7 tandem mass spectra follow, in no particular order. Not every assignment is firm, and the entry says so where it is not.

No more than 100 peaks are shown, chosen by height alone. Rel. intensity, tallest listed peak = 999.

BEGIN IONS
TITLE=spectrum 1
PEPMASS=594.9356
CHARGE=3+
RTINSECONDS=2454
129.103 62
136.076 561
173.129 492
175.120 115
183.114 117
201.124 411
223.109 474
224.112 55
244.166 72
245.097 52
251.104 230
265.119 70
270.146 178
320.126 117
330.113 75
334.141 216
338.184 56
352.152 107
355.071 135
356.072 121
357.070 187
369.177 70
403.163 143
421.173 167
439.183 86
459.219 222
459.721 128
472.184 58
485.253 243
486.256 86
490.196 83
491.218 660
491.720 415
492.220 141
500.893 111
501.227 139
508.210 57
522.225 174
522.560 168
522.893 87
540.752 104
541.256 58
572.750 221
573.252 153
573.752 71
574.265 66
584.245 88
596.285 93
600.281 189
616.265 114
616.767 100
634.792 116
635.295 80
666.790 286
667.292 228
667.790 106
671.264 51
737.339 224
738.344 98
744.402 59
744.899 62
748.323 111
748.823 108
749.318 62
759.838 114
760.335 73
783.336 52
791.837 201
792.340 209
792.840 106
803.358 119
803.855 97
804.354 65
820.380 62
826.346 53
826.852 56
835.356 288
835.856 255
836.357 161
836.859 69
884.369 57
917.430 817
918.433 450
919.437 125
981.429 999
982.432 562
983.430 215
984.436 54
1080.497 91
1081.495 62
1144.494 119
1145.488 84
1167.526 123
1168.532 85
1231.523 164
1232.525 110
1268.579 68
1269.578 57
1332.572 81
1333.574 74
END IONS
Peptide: ISSYTSYPM(ox)HDFYR
Confidence: 99%
Chemical formula: C81H111N19O25S | Precursor mass error: +7.3 ppm
Fragment ions:
  136.076 Y immonium
  173.129 a2
  175.120 y1
  183.114 b2-H2O
  201.124 b2
  223.109 internal SY-CO
  224.112 internal SY-CO iso1
  245.097 internal PM(ox)
  251.104 internal SY
  265.119 internal YT
  270.146 b3-H2O
  334.141 internal SYT-H2O
  338.184 y2
  352.152 internal SYT
  369.177 y5++
  439.183 internal SSYT
  459.219 y7-CH4SO++
  459.721 y7-CH4SO++ iso1
  485.253 y3
  486.256 y3 iso1
  491.218 y7++
  491.720 y7++ iso1
  492.220 y7++ iso2
  540.752 y8-CH4SO++
  541.256 y8-CH4SO++ iso1
  572.750 y8++
  573.252 y8++ iso1
  573.752 y8++ iso2
  600.281 y4
  616.265 y9++
  616.767 y9++ iso1
  634.792 y10-CH4SO++
  635.295 y10-CH4SO++ iso1
  666.790 y10++
  667.292 y10++ iso1
  667.790 y10++ iso2
  737.339 y5
  738.344 y5 iso1
  748.323 y11++
  748.823 y11++ iso1
  749.318 y11++ iso2
  759.838 y12-CH4SO++
  760.335 y12-CH4SO++ iso1
  791.837 y12++
  792.340 y12++ iso1
  792.840 y12++ iso2
  803.358 y13-CH4SO++
  803.855 y13-CH4SO++ iso1
  804.354 y13-CH4SO++ iso2
  820.380 y6-CH4SO
  826.346 y13-H2O++
  826.852 y13-H2O++ iso1
  835.356 y13++
  835.856 y13++ iso1
  836.357 y13++ iso2
  836.859 y13++ iso3
  884.369 y6
  917.430 y7-CH4SO
  918.433 y7-CH4SO iso1
  919.437 y7-CH4SO iso2
  981.429 y7
  982.432 y7 iso1
  983.430 y7 iso2
  984.436 y7 iso3
  1080.497 y8-CH4SO
  1081.495 y8-CH4SO iso1
  1144.494 y8
  1145.488 y8 iso1
  1167.526 y9-CH4SO
  1168.532 y9-CH4SO iso1
  1231.523 y9
  1232.525 y9 iso1
  1268.579 y10-CH4SO
  1269.578 y10-CH4SO iso1
  1332.572 y10
  1333.574 y10 iso1

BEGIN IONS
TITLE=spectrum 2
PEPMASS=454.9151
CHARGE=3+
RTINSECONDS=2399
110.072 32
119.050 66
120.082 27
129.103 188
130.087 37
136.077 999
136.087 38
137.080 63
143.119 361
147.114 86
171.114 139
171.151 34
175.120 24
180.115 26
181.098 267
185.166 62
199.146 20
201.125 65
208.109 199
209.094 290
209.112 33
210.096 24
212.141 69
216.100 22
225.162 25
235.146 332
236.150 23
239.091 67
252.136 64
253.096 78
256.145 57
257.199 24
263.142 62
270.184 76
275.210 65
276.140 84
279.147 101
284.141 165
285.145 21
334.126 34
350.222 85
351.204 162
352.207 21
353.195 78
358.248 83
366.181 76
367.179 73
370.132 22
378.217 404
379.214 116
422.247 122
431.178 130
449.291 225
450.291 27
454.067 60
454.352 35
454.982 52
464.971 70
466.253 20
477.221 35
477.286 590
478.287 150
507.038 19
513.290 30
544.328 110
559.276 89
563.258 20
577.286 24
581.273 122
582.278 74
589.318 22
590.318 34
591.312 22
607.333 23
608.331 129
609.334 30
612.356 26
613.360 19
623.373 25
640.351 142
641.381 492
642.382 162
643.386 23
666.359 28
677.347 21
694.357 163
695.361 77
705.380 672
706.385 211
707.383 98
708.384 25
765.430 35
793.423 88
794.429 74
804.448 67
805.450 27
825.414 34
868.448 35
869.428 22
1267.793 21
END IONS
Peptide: QPAVVYPWM(ox)KK
Confidence: 99%
Chemical formula: C65H99N15O15S | Precursor mass error: +5.0 ppm
Fragment ions:
  129.103 y1-H2O
  130.087 y1-NH3
  136.077 Y immonium
  137.080 Y immonium iso1
  143.119 internal AV-CO
  147.114 y1
  171.114 internal AV
  171.151 internal VV-CO
  199.146 internal VV
  208.109 b2-H2O
  209.094 b2-NH3
  209.112 b2-H2O iso1
  210.096 b2-NH3 iso1
  235.146 internal VY-CO
  236.150 internal VY-CO iso1
  256.145 internal PW-CO
  257.199 y2-H2O
  263.142 internal VY
  270.184 internal AVV
  275.210 y2
  276.140 internal M(ox)K
  279.147 b3-H2O
  284.141 internal PW
  285.145 internal PW iso1
  334.126 internal WM(ox)
  353.195 y5++
  358.248 y3-CH4SO
  378.217 b4-H2O
  422.247 y3
  431.178 internal PWM(ox)
  477.286 b5-H2O
  478.287 b5-H2O iso1
  544.328 y4-CH4SO
  559.276 internal PWM(ox)K
  590.318 y4-H2O
  608.331 y4
  609.334 y4 iso1
  640.351 b6-H2O
  641.381 y5-CH4SO
  642.382 y5-CH4SO iso1
  643.386 y5-CH4SO iso2
  705.380 y5
  706.385 y5 iso1
  707.383 y5 iso2
  708.384 y5 iso3
  804.448 y6-CH4SO
  805.450 y6-CH4SO iso1
  868.448 y6

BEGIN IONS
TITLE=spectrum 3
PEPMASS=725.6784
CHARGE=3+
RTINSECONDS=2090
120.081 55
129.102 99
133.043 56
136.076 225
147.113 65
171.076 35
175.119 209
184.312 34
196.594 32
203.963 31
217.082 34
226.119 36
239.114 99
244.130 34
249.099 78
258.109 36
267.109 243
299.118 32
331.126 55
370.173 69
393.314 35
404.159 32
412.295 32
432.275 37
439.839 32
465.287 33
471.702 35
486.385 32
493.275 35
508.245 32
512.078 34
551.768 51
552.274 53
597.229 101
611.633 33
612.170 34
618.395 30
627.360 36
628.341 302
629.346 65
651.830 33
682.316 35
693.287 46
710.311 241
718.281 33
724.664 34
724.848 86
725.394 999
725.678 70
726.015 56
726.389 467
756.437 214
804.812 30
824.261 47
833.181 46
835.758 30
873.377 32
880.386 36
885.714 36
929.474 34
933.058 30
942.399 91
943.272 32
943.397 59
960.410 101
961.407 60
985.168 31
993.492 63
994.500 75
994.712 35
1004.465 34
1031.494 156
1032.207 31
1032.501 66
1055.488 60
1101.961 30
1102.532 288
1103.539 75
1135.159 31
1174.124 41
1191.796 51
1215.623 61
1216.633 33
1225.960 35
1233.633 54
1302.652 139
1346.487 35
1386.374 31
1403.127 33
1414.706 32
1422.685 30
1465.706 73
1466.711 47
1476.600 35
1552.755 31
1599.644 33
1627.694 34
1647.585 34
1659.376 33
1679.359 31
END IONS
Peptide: HESENLYSIAC(cam)DKPQQ(deam)VR
Confidence: 50%
Also possible: HESENLYSIAC(cam)DKPQ(deam)QVR (prob. 50%)
Fragment ions (first sequence):
  133.043 C(cam) immonium
  136.076 Y immonium
  175.119 y1
  217.082 internal ES
  226.119 internal PQ
  239.114 a2
  244.130 internal DK
  249.099 b2-H2O
  258.109 internal QQ(deam)
  267.109 b2
  299.118 b5++
  331.126 internal SEN
  404.159 internal C(cam)DK
  471.702 b8-H2O++
  551.768 y9++
  552.274 y9++ iso1
  597.229 b5
  628.341 y5
  629.346 y5 iso1
  651.830 y11++
  682.316 a6
  693.287 b6-NH3
  710.311 b6
  725.678 prec+++
  726.015 prec+++ iso1
  756.437 y6
  873.377 b7
  942.399 b8-H2O
  943.397 b8-H2O iso1
  960.410 b8
  961.407 b8 iso1
  1031.494 y8
  1032.501 y8 iso1
  1055.488 b9-H2O
  1102.532 y9
  1103.539 y9 iso1
  1215.623 y10
  1216.633 y10 iso1
  1302.652 y11
  1465.706 y12
  1466.711 y12 iso1
  1627.694 b14-NH3

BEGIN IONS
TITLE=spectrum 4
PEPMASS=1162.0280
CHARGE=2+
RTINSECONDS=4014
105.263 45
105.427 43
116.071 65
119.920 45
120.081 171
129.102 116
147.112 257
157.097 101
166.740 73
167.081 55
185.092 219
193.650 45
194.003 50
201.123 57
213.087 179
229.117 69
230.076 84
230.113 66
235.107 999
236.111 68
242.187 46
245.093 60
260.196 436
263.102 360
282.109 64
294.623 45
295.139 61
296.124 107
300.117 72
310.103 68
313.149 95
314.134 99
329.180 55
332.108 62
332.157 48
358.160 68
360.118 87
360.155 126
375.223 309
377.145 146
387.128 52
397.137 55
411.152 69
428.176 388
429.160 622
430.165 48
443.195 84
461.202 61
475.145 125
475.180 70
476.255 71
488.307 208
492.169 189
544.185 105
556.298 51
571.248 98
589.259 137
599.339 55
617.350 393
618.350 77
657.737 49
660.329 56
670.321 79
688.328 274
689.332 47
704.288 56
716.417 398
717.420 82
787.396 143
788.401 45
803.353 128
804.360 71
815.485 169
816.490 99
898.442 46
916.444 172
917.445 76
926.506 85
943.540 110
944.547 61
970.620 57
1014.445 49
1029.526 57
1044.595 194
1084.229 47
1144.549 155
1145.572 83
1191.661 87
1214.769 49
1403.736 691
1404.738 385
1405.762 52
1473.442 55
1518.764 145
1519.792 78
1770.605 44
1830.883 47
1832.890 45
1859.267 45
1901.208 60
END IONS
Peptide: DFNDPSQ(deam)DPDFTQVVELDLK
Confidence: 99%
Chemical formula: C102H151N23O39 | Precursor mass error: -5.4 ppm
Fragment ions:
  120.081 F immonium
  129.102 y1-H2O
  147.112 y1
  157.097 internal PS-CO
  167.081 internal PS-H2O
  185.092 internal PS
  201.123 internal VE-CO
  213.087 internal DP
  229.117 internal VE
  230.076 internal ND
  230.113 internal TQ
  235.107 a2
  236.111 a2 iso1
  242.187 y2-H2O
  245.093 b2-H2O
  260.196 y2
  263.102 b2
  282.109 internal DPS-H2O
  296.124 internal PSQ(deam)-H2O
  300.117 internal DPS
  314.134 internal PSQ(deam)
  329.180 internal TQV
  332.108 internal SQ(deam)D
  358.160 internal ELD
  360.118 b3-NH3
  360.155 internal PDF
  375.223 y3
  377.145 b3
  429.160 internal DPSQ(deam)
  430.165 internal DPSQ(deam) iso1
  461.202 internal PDFT
  475.145 b4-NH3
  475.180 internal DPDF
  488.307 y4
  492.169 b4
  589.259 internal PDFTQ
  599.339 y5-H2O
  617.350 y5
  618.350 y5 iso1
  688.328 internal PDFTQV
  689.332 internal PDFTQV iso1
  716.417 y6
  717.420 y6 iso1
  815.485 y7
  816.490 y7 iso1
  916.444 y16++
  943.540 y8
  944.547 y8 iso1
  1044.595 y9
  1191.661 y10
  1403.736 y12
  1404.738 y12 iso1
  1518.764 y13

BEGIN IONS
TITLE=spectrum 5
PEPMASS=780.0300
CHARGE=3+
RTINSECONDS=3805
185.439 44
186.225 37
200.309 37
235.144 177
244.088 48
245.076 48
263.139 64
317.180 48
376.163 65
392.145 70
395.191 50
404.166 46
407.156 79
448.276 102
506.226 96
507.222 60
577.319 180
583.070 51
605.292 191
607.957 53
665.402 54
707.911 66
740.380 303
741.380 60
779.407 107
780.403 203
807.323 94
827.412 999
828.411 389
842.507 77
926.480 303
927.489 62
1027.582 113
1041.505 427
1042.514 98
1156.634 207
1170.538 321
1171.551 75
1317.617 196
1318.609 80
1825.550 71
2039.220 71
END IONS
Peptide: VYDQVGTQEFEDVSYESTLK at M+1
Confidence: 80%
Also possible: VYDQVGTQ(deam)EFEDVSYESTLK (prob. 5%)
Fragment ions (first sequence):
  235.144 a2
  245.076 internal ED
  263.139 b2
  392.145 internal FED
  407.156 internal YDQ
  448.276 y4
  506.226 b4
  577.319 y5
  605.292 b5
  740.380 y6
  741.380 y6 iso1
  827.412 y7
  828.411 y7 iso1
  926.480 y8
  927.489 y8 iso1
  1041.505 y9
  1042.514 y9 iso1
  1317.617 y11

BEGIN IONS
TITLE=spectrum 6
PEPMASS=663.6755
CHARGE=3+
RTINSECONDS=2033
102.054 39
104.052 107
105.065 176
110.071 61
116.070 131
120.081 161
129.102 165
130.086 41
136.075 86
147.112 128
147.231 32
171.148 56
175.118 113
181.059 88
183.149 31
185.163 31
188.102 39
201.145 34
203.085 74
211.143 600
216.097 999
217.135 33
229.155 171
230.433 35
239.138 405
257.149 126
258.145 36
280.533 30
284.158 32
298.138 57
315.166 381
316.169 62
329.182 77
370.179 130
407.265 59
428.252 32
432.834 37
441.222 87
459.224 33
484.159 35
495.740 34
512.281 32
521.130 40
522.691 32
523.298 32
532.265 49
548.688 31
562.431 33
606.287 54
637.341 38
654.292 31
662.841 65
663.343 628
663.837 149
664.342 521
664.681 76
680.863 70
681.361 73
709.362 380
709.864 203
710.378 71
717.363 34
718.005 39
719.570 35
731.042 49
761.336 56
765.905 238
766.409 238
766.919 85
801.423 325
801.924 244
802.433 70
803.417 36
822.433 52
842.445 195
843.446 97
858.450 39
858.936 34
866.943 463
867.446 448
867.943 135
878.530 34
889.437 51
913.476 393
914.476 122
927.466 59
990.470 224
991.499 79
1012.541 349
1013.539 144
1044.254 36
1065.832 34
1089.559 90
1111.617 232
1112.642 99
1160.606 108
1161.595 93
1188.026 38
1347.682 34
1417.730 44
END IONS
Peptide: (ac)-TLMALGSLAVTKNDGHYR
Confidence: 99%
Chemical formula: C86H141N25O27S | Precursor mass error: -5.2 ppm
Fragment ions:
  104.052 M immonium
  110.071 H immonium
  116.070 a1
  136.075 Y immonium
  175.118 y1
  229.155 a2
  239.138 b2-H2O
  257.149 b2
  258.145 internal LGS
  316.169 internal LMA
  329.182 internal ALGS
  370.179 b3-H2O
  441.222 b4-H2O
  459.224 b4
  495.740 y8++
  532.265 y4
  637.341 y11++
  680.863 y12++
  681.361 y12++ iso1
  709.362 y13++
  709.864 y13++ iso1
  761.336 y6
  765.905 y14++
  766.409 y14++ iso1
  801.423 y15++
  801.924 y15++ iso1
  866.943 y16++
  867.446 y16++ iso1
  867.943 y16++ iso2
  889.437 y7
  990.470 y8
  1089.559 y9
  1417.730 y13

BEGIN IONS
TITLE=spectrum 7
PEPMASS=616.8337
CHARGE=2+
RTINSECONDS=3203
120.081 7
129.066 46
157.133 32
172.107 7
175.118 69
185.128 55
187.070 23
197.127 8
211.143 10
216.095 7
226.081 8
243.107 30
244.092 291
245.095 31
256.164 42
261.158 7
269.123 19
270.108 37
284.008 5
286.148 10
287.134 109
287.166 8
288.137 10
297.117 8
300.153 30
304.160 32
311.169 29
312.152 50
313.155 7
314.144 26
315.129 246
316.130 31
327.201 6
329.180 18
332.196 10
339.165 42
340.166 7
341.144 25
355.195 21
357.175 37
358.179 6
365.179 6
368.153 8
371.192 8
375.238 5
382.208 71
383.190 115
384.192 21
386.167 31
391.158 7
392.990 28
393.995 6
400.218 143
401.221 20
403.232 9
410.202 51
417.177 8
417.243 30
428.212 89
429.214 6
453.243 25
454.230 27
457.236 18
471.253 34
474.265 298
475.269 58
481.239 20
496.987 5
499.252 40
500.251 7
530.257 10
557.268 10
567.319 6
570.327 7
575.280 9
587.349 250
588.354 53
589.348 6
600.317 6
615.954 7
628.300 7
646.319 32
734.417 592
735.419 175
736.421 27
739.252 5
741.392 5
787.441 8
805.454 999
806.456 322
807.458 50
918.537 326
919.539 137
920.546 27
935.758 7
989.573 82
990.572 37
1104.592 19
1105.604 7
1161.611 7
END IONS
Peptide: AGN(deam)ALAFLGLER
Confidence: 99%
Chemical formula: C55H89N15O17 | Precursor mass error: -2.6 ppm
Fragment ions:
  120.081 F immonium
  129.066 b2
  157.133 internal AL-CO
  175.118 y1
  185.128 internal AL
  187.070 internal N(deam)A
  216.095 a3
  226.081 b3-H2O
  244.092 b3
  245.095 b3 iso1
  256.164 internal ALA
  261.158 internal FL
  286.148 y2-H2O
  287.134 y2-NH3
  288.137 y2-NH3 iso1
  297.117 b4-H2O
  300.153 internal N(deam)AL
  304.160 y2
  315.129 b4
  316.130 b4 iso1
  332.196 internal LAF
  357.175 internal GN(deam)AL
  358.179 internal GN(deam)AL iso1
  371.192 internal N(deam)ALA
  400.218 y3-NH3
  401.221 y3-NH3 iso1
  403.232 y7++
  410.202 b5-H2O
  417.243 y3
  428.212 b5
  429.214 b5 iso1
  457.236 y4-NH3
  471.253 a6
  474.265 y4
  475.269 y4 iso1
  481.239 b6-H2O
  499.252 b6
  500.251 b6 iso1
  570.327 y5-NH3
  587.349 y5
  588.354 y5 iso1
  628.300 b7-H2O
  646.319 b7
  734.417 y6
  735.419 y6 iso1
  736.421 y6 iso2
  741.392 b8-H2O
  787.441 y7-H2O
  805.454 y7
  806.456 y7 iso1
  807.458 y7 iso2
  918.537 y8
  919.539 y8 iso1
  920.546 y8 iso2
  989.573 y9
  990.572 y9 iso1
  1104.592 y10
  1105.604 y10 iso1
  1161.611 y11

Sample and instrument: The biological material was derived from Homo sapiens. The proteins underwent trypsin digestion. For these spectra the fragmentation method was HCD.